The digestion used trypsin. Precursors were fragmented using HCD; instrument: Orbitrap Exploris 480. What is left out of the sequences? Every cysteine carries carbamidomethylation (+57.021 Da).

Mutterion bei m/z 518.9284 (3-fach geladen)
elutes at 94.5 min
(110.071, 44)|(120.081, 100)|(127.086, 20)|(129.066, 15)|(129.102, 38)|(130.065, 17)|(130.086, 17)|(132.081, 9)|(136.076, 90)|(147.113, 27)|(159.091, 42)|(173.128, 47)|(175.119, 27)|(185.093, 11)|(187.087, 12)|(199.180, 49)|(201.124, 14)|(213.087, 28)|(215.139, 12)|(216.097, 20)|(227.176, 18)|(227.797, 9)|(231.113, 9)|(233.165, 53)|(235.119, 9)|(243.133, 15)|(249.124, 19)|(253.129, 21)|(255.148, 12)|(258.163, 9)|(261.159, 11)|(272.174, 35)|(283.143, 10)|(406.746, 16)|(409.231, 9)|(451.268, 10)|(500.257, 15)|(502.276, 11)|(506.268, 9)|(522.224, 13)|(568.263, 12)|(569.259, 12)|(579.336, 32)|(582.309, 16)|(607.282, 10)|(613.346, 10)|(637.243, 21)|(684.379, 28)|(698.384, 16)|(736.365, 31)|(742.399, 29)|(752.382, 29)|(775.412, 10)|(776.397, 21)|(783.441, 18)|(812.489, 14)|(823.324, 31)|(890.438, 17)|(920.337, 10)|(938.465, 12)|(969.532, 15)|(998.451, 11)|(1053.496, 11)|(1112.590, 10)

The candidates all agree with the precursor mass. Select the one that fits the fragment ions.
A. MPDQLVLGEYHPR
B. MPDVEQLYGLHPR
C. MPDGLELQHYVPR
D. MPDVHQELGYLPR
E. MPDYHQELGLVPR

Answer: B, MPDVEQLYGLHPR.

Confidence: firm
Fragment ions: 110.071 imm(H) | 136.076 imm(Y) | 175.119 y1 | 255.148 y2-17 | 272.174 y2 | 409.231 y3 | 569.259 int PDVEQ | 579.336 y5 | 742.399 y6 | 1112.590 y9